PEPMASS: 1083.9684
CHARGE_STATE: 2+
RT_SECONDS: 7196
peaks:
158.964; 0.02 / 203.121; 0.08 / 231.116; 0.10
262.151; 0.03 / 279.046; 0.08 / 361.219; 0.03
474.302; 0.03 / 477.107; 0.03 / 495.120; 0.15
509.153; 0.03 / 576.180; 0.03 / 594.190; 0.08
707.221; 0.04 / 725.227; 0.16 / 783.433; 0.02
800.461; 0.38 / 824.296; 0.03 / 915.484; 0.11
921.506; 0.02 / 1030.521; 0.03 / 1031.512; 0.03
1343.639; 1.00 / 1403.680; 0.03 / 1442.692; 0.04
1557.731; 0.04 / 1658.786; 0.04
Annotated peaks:
* 203.12 = a2
* 231.12 = b2
* 262.15 = y2
* 279.05 = internal C[+45.9877]E
* 361.22 = y3
* 474.30 = y4
* 495.12 = internal C[+45.9877]ETD
* 509.15 = b4
* 707.22 = b6-H2O
* 725.23 = b6
* 783.43 = y7-NH3
* 800.46 = y7
* 824.30 = b7
* 915.48 = y8
* 1030.52 = y9
* 1343.64 = y12
* 1442.69 = y13
* 1557.73 = y14
* 1658.79 = y15
ID: MVC[+45.9877]ETDVPSEDDPTQLVSR (99%)
Modifications: methylthio (MMTS) blocking on C3
Molecular formula: C87H143N23O35S3
Monoisotopic mass: 2165.9279 Da
Cleavages seen: 11 of 18
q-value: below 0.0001
Organism: Saccharomyces cerevisiae
Neutral mass: 2165.922 Da
Order not fixed by the main ion series: M1-V2, C3-E4, P8-E10, P13-Q15, S18-R19

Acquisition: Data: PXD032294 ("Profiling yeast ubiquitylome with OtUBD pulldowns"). Sample organism: Saccharomyces cerevisiae. Experimental condition: material: whole cell lysate, affinity pulldown eluate; medium: YPD; time: mid-exponential phase. Digestion: trypsin. Recorded on Q Exactive.